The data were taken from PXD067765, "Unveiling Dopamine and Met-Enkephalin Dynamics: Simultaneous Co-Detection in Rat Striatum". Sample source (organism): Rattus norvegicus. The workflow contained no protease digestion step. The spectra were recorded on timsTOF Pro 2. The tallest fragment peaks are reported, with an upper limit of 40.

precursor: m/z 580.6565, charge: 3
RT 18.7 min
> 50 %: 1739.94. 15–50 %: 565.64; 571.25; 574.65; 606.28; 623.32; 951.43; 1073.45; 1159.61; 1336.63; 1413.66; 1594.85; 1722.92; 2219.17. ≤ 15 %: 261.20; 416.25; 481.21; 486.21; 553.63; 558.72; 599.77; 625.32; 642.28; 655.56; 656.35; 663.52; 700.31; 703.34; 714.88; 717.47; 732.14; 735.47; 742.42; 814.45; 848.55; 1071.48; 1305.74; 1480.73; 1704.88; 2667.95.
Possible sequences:
- KGAYDAQGTLSKIFKL: fairly confident, 90%
Mods: none
Formula: C80H130N20O23
Protein: Myelin basic protein (Mbp, P02688)
Position in protein: 166-181
Organism: Rattus norvegicus
Measured neutral mass: 1738.948 Da
Order taken from the database: K1-A3, Y4-A6, Q7-T9, S11-F14, K15-L16
Annotated peaks: 735.47 is y6, 848.55 is y7, 742.42 is y13^2, 606.28 is b6, 1480.73 is b14, 717.47 is y6-18, 1594.85 is y15-17, 574.65 is parent-18^3, 1739.94 is parent